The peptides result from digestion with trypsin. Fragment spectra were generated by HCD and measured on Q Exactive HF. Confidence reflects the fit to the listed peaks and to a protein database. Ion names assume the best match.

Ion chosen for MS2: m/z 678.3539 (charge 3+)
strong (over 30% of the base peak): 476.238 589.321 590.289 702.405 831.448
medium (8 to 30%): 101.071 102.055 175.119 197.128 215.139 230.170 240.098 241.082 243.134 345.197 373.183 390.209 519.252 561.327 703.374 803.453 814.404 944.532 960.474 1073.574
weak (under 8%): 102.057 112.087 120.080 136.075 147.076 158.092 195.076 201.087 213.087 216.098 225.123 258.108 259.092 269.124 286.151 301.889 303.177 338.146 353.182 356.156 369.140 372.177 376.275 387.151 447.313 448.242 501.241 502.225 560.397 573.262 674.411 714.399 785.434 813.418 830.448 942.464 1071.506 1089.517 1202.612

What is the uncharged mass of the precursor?
Evaluating 3 × (m/z − 1.00728) gives 2032.040 Da.

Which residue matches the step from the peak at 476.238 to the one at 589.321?
Gap of 113.083 observed, consistent with residue mass 113.084 for leucine or isoleucine (L/I).

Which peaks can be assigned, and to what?
mz,ion
175.119,y1
303.177,y2
390.209,y3
519.252,y4
590.289,y5
703.374,y6
960.474,y8
1089.517,y9
345.197,b1
476.238,b2
589.321,b3
702.405,b4
831.448,b5
944.532,b6
1073.574,b7
1202.612,b8
158.092,y1-NH3
286.151,y2-NH3
373.183,y3-NH3
501.241,y4-H2O
502.225,y4-NH3
573.262,y5-NH3
813.418,y7-H2O
814.404,y7-NH3
942.464,y8-H2O
1071.506,y9-H2O
448.242,a2
561.327,a3
674.411,a4
803.453,a5
201.087,AE internal
215.139,LE-CO internal
216.098,SQ internal
225.123,LE-H2O internal
240.098,EQ-H2O internal
241.082,EE-H2O internal
243.134,LE internal
258.108,EQ internal
259.092,EE internal
369.140,EEQ-H2O internal
372.177,ELE internal
387.151,EEQ internal
101.071,imm(Q)
102.055,imm(E)
112.087,imm(R-NH3)
230.170,whole tag

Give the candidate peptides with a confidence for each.
[TMT6plex]-DMLLELEEQLAESQR
Estimated confidence: confident, 99%

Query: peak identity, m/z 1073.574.
m/z 1073.574 is labelled b7, which refers to the first 7 residues (DMLLELE), charge 1+.

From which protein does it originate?
Leucine-rich repeat flightless-interacting protein 1 (Lrrfip1, Q3UZ39), residues 141 to 155.